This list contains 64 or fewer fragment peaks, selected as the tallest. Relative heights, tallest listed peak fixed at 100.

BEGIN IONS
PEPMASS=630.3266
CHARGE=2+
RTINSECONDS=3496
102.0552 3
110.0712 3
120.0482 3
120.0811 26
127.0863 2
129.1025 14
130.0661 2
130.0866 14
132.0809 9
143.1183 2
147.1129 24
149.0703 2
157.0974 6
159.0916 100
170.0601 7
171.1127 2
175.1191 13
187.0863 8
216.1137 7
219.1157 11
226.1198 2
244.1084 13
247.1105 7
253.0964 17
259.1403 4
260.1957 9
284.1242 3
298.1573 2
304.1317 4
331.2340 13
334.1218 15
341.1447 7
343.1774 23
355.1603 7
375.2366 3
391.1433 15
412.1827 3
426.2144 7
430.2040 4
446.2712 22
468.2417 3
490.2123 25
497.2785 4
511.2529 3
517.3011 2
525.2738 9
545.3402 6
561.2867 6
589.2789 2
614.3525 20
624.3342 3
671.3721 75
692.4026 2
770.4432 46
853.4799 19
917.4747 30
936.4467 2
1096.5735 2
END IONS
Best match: VGWM[Oxidation]VGPADAIK [99%]
Modifications: oxidation on M4; Formula: C57H90N14O16S; Mass error: +0.5 ppm; Backbone bonds with an ion: 9 of 11; Stretches of unproven order: V1-G2, A8-D9
Annotation:
129.1025 → a(2)+
130.0866 → y(1)-NH3+
147.1129 → y(1)+
157.0974 → b(2)+
159.0916 → Imm-W
216.1137 → int. GW-CO
219.1157 → int. M[Oxidation]V-CO
226.1198 → int. GPA
244.1084 → int. GW
247.1105 → int. M[Oxidation]V
260.1957 → y(2)+
284.1242 → int. PAD
304.1317 → int. M[Oxidation]VG
331.2340 → y(3)+
334.1218 → int. WM[Oxidation]
341.1447 → int. GPAD
343.1774 → b(3)+
355.1603 → int. PADA
391.1433 → int. GWM[Oxidation]
426.2144 → b(4)-CH4SO+
490.2123 → b(4)+
517.3011 → y(5)+
561.2867 → a(5)+
589.2789 → b(5)+
614.3525 → y(6)+
671.3721 → y(7)+
770.4432 → y(8)+
853.4799 → y(9)-CH4SO+
917.4747 → y(9)+
1096.5735 → y(11)-CH4SO+

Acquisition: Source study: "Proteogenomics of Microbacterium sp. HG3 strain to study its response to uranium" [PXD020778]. The sample comes from Microbacterium sp. Conditions of this sample: strain: HG3. Digest: trypsin. The instrument was Q Exactive HF.